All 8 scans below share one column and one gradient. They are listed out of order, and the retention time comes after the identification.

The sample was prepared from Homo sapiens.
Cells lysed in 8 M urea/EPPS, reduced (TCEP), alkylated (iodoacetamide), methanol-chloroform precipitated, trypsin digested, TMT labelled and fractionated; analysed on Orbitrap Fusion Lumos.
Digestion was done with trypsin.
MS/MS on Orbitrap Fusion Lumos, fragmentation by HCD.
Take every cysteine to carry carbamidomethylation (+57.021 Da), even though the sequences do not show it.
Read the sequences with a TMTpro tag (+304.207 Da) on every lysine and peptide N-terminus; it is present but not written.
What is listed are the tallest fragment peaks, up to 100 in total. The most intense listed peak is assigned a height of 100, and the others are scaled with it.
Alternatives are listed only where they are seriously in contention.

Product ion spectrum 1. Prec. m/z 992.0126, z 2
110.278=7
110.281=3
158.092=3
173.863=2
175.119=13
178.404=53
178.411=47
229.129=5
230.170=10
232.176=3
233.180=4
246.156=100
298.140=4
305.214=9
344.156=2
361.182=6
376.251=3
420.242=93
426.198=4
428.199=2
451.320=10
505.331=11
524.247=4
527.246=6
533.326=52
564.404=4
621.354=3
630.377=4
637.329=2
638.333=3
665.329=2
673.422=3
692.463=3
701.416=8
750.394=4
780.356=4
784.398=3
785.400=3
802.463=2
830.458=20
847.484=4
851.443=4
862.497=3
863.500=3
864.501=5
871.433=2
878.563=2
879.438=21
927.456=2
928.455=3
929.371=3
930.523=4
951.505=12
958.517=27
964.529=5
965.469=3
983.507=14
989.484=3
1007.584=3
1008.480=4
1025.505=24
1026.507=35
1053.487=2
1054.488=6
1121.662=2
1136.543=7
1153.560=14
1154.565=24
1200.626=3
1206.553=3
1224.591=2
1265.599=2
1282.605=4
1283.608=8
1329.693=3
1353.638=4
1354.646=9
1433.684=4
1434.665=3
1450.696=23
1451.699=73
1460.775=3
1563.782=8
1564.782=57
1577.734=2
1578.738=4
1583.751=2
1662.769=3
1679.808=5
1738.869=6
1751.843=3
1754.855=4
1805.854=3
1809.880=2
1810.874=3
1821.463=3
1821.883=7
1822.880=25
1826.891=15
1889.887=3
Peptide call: DLPAEQPGSFLYDAR, 0.99
Fragment ions: 158.09 (y1-NH3), 175.12 (y1), 229.13 (y2-NH3), 246.16 (y2), 298.14 (PAE internal), 305.21 (whole tag), 344.16 (y3-NH3), 361.18 (y3), 420.24 (b1), 426.20 (PAEQ internal), 505.33 (a2), 524.25 (y4), 533.33 (b2), 630.38 (b3), 637.33 (y5), 665.33 (PGSFLY internal), 673.42 (a4), 701.42 (b4), 784.40 (y6), 802.46 (a5), 830.46 (b5), 871.43 (y7), 928.46 (y8), 930.52 (a6), 958.52 (b6), 1008.48 (y9-NH3), 1025.51 (y9), 1136.54 (y10-NH3), 1153.56 (y10), 1282.61 (y11), 1353.64 (y12), 1450.70 (y13), 1563.78 (y14)
RT (min): 45.1

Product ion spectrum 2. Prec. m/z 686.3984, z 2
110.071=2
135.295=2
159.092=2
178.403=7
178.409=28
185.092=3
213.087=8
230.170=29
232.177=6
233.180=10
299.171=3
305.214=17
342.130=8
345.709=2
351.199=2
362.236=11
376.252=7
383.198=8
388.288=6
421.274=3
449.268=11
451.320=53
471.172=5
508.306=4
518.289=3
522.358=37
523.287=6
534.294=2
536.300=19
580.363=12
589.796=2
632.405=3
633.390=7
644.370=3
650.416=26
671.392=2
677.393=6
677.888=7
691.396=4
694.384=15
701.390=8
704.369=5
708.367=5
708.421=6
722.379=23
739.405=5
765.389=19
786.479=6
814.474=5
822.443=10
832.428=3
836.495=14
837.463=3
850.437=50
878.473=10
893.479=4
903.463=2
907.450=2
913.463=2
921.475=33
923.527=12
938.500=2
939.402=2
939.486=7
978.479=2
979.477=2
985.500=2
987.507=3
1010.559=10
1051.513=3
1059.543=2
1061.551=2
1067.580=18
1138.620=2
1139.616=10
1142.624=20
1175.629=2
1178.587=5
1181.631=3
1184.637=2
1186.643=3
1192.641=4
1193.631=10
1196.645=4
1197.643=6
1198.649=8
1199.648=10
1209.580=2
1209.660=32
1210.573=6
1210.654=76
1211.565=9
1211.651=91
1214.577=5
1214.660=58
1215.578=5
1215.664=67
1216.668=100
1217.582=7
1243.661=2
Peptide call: GSSWQAK, 0.99
Fragment ions: 159.09 (W immonium), 305.21 (whole tag), 362.24 (b1), 421.27 (a2), 449.27 (b2), 451.32 (y1), 508.31 (a3), 518.29 (b3-H2O), 522.36 (y2), 536.30 (b3), 632.41 (y3-H2O), 633.39 (y3-NH3), 650.42 (y3), 677.39 (precursor-H2O^2+), 677.89 (precursor-NH3^2+), 694.38 (a4), 704.37 (b4-H2O), 722.38 (b4), 822.44 (a5), 832.43 (b5-H2O), 836.50 (y4), 850.44 (b5), 893.48 (a6), 903.46 (b6-H2O), 921.48 (b6), 923.53 (y5), 1010.56 (y6)
Probably co-isolated: AM[+15.9949]GQGLPDEEQEK, charge 3, m/z 686.02; its peaks: 523.29 (b2), 580.36 (y2), 708.37 (b4), 708.42 (y3), 765.39 (b5), 837.46 (y4), 878.47 (b6), 1178.59 (y7)
RT (min): 10.8

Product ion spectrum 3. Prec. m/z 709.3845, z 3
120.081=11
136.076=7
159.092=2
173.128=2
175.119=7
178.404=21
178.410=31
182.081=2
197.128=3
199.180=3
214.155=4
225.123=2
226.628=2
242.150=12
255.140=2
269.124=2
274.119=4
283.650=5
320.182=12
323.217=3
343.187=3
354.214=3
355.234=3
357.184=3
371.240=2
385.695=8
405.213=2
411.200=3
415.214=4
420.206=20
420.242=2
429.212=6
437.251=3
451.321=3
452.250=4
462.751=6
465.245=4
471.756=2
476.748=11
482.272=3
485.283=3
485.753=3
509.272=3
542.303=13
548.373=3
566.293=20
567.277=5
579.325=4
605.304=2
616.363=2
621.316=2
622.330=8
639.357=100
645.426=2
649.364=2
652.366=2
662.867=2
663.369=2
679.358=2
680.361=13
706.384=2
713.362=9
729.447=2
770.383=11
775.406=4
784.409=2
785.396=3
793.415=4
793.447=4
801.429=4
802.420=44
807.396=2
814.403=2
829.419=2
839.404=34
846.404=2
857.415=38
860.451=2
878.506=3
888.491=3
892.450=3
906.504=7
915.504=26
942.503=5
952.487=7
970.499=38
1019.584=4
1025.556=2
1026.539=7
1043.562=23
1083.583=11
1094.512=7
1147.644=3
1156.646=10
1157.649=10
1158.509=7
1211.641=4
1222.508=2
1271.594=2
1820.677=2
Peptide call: M[+15.9949]GGFGSIIQLYPGGGPVR, 0.99
Fragment ions: 120.08 (F immonium), 136.08 (Y immonium), 175.12 (y1), 197.13 (PV internal), 214.16 (IQ-CO internal), 242.15 (IQ internal), 269.12 (PGGG internal), 320.18 (y7^2+), 354.21 (y3-NH3), 355.23 (IIQ internal), 371.24 (y3), 405.21 (QLY internal), 452.25 (b1), 465.25 (PGGGPV internal), 485.28 (y5), 509.27 (b2), 542.30 (y6), 566.29 (b3), 622.33 (y7-NH3), 639.36 (y7), 649.36 (b4-CH4SO), 706.38 (b5-CH4SO), 713.36 (b4), 770.38 (b5), 785.40 (y8-NH3), 793.42 (b6-CH4SO), 802.42 (y8), 829.42 (a6), 839.40 (b6-H2O), 857.42 (b6), 906.50 (b7-CH4SO), 915.50 (y9), 942.50 (a7), 952.49 (b7-H2O), 970.50 (b7), 1019.58 (b8-CH4SO), 1026.54 (y10-NH3), 1043.56 (y10), 1083.58 (b8), 1147.64 (b9-CH4SO), 1156.65 (y11), 1157.65 (y11 isotope), 1211.64 (b9)
RT (min): 67.6

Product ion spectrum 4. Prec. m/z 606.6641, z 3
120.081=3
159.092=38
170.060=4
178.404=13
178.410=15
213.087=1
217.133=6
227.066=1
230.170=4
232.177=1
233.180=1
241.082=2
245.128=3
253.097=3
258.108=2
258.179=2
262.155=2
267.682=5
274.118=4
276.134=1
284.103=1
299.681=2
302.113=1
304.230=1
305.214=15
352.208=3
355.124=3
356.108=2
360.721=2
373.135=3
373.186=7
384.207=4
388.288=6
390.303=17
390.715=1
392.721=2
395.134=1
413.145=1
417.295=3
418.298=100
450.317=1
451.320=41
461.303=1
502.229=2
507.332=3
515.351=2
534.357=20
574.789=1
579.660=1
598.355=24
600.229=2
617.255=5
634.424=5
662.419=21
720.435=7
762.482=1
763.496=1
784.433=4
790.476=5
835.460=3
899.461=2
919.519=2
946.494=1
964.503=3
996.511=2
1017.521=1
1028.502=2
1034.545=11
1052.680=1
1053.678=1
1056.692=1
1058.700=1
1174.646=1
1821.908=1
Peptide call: IPFQEDWM[+15.9949]K, 0.99
Fragment ions: 120.08 (F immonium), 159.09 (W immonium), 217.13 (PF-CO internal), 245.13 (PF internal), 258.11 (QE internal), 267.68 (y2-CH4SO^2+), 274.12 (DW-CO internal), 276.13 (FQ internal), 299.68 (y2^2+), 302.11 (DW internal), 305.21 (whole tag), 355.12 (QED-H2O internal), 360.72 (y3-CH4SO^2+), 373.14 (QED internal), 373.19 (PFQ internal), 384.21 (y3-NH3^2+), 390.30 (a1), 392.72 (y3^2+), 418.30 (b1), 451.32 (y1), 502.23 (PFQE internal), 515.35 (b2), 534.36 (y2-CH4SO), 598.36 (y2), 617.26 (PFQED internal), 634.42 (a3), 662.42 (b3), 720.44 (y3-CH4SO), 762.48 (a4), 784.43 (y3), 790.48 (b4), 835.46 (y4-CH4SO), 899.46 (y4), 919.52 (b5), 964.50 (y5-CH4SO), 1017.52 (b6-NH3), 1028.50 (y5), 1034.55 (b6)
RT (min): 52.6

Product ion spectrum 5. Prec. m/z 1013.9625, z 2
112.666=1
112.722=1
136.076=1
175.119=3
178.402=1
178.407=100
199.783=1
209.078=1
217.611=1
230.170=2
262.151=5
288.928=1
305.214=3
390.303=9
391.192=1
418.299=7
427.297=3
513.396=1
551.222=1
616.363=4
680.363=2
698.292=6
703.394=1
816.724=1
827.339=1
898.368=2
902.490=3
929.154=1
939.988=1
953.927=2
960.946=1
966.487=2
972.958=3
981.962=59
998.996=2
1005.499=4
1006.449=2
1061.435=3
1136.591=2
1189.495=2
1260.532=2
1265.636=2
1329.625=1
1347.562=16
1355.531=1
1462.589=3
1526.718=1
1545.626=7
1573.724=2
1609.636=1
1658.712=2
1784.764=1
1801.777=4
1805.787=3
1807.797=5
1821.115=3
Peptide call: IM[+15.9949]DSAQYAEFCESR, 0.99
Fragment ions: 136.08 (Y immonium), 175.12 (y1), 262.15 (y2), 305.21 (whole tag), 390.30 (a1), 391.19 (y3), 418.30 (b1), 551.22 (y4), 616.36 (b3-CH4SO), 680.36 (b3), 698.29 (y5), 703.39 (b4-CH4SO), 827.34 (y6), 898.37 (y7), 902.49 (b6-CH4SO), 966.49 (b6), 981.96 (precursor-CH4SO^2+), 1061.44 (y8), 1136.59 (b8-CH4SO), 1189.50 (y9), 1260.53 (y10), 1265.64 (b9-CH4SO), 1329.63 (b9), 1347.56 (y11), 1462.59 (y12), 1545.63 (y13-CH4SO), 1609.64 (y13)
RT (min): 21.2

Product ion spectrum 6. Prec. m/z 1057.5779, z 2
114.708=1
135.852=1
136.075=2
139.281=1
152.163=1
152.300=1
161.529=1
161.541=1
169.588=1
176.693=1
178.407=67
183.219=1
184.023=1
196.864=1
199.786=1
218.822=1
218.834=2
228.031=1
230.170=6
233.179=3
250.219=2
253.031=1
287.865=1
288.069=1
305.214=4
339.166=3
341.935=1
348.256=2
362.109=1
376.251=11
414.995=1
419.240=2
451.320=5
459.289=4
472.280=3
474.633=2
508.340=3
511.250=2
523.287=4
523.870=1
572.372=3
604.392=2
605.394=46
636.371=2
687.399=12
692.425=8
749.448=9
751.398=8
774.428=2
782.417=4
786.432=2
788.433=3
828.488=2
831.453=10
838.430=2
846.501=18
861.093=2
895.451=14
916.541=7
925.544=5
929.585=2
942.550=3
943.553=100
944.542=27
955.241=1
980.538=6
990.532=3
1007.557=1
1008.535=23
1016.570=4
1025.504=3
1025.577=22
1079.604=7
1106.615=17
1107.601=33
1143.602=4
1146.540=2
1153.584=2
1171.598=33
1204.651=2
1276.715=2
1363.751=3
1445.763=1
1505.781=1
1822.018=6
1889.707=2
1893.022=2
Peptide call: AM[+15.9949]LDSGIYPPGSPGK, 0.99
Fragment ions: 136.08 (Y immonium), 305.21 (whole tag), 339.17 (PPGS internal), 348.26 (a1), 376.25 (b1), 451.32 (y1), 459.29 (b2-CH4SO), 472.28 (y7^2+), 508.34 (y2), 523.29 (b2), 572.37 (b3-CH4SO), 605.39 (y3), 636.37 (b3), 687.40 (b4-CH4SO), 692.43 (y4), 749.45 (y5), 751.40 (b4), 774.43 (b5-CH4SO), 828.49 (y6-H2O), 831.45 (b6-CH4SO), 838.43 (b5), 846.50 (y6), 895.45 (b6), 925.54 (y7-H2O), 943.55 (y7), 944.54 (b7-CH4SO), 980.54 (a7), 990.53 (b7-H2O), 1008.54 (b7), 1025.58 (precursor-CH4SO^2+), 1106.62 (y8), 1107.60 (b8-CH4SO), 1143.60 (a8), 1153.58 (b8-H2O), 1171.60 (b8), 1204.65 (b9-CH4SO), 1276.72 (y10), 1363.75 (y11), 1445.76 (b12-CH4SO)
RT (min): 31.2

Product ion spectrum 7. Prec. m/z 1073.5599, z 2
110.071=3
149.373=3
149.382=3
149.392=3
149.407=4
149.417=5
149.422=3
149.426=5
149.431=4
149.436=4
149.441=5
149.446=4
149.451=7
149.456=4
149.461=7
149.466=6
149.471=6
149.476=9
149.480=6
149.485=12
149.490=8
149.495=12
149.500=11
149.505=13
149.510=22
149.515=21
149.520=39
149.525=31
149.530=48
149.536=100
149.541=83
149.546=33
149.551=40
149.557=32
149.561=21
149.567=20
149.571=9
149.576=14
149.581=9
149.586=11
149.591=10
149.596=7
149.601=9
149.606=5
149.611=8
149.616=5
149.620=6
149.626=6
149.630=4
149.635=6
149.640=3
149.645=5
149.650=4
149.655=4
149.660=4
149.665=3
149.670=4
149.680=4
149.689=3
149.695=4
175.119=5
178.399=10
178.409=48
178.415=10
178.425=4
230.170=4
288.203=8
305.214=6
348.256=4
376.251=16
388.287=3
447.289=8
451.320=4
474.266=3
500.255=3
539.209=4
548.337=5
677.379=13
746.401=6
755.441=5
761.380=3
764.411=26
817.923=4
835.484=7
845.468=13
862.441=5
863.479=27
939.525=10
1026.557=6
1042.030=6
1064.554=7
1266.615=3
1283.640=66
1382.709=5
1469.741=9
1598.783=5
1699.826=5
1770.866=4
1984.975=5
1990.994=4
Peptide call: AATESVPCSPSPLAGEIR, 0.99
Fragment ions: 175.12 (y1), 288.20 (y2), 305.21 (whole tag), 348.26 (a1), 376.25 (b1), 447.29 (b2), 474.27 (y4), 548.34 (b3), 677.38 (b4), 746.40 (b5-H2O), 755.44 (y7), 764.41 (b5), 835.48 (a6), 845.47 (b6-H2O), 863.48 (b6), 939.53 (y9), 1026.56 (y10), 1064.55 (precursor-H2O^2+), 1266.62 (y12-NH3), 1283.64 (y12), 1382.71 (y13), 1469.74 (y14), 1598.78 (y15), 1699.83 (y16), 1770.87 (y17)
RT (min): 30.0

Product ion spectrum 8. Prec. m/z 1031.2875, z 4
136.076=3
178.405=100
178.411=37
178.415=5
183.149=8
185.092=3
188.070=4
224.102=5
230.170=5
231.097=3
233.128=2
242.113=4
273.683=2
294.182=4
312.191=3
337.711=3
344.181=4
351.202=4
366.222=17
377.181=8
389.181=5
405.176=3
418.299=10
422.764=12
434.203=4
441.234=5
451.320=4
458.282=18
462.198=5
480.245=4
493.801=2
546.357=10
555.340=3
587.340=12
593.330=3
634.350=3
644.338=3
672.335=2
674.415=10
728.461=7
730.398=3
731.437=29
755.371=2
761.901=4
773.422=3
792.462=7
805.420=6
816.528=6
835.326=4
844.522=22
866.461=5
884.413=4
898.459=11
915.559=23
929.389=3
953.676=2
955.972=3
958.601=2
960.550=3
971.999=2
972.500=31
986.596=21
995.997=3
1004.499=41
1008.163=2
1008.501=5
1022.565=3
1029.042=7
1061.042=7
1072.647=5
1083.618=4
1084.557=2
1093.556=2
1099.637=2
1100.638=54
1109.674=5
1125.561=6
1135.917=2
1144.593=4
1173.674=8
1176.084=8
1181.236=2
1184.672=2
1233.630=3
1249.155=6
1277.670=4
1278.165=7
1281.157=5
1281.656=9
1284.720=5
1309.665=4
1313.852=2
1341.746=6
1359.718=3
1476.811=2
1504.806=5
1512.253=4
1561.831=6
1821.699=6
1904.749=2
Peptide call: LQQGLAANPSGYGPLTELPDWSYADGRPAPPM[+15.9949]K, 0.99
Fragment ions: 136.08 (Y immonium), 185.09 (PS internal), 224.10 (PSG-H2O internal), 231.10 (TE internal), 242.11 (PSG internal), 294.18 (PLT-H2O internal), 312.19 (PLT internal), 344.18 (LTE internal), 405.18 (PSGY internal), 418.30 (b1), 441.23 (PLTE internal), 451.32 (y1), 462.20 (PSGYG internal), 546.36 (b2), 555.34 (y8-CH4SO^2+), 587.34 (y8^2+), 674.42 (b3), 728.46 (y4-CH4SO), 731.44 (b4), 761.90 (y11^2+), 773.42 (y12-CH4SO^2+), 792.46 (y4), 805.42 (y12^2+), 816.53 (a5), 844.52 (b5), 866.46 (y13-CH4SO^2+), 898.46 (y13^2+), 915.56 (b6), 955.97 (y14^2+), 958.60 (a7), 960.55 (y6), 972.50 (y15-CH4SO^2+), 986.60 (b7), 1004.50 (y15^2+), 1008.16 (y25^3+), 1008.50 (y25^3+ isotope), 1029.04 (y16-CH4SO^2+), 1061.04 (y16^2+), 1072.65 (a8), 1083.62 (b8-NH3), 1093.56 (y17-CH4SO^2+), 1100.64 (b8), 1109.67 (y8-CH4SO), 1125.56 (y17^2+), 1173.67 (y8), 1176.08 (y18^2+), 1249.16 (y20-CH4SO^2+), 1277.67 (y21-CH4SO^2+), 1278.17 (y21-CH4SO^2+ isotope), 1281.16 (y20^2+), 1281.66 (y20^2+ isotope), 1284.72 (b10), 1309.67 (y21^2+), 1341.75 (b11), 1476.81 (a12), 1504.81 (b12), 1561.83 (b13)
RT (min): 73.4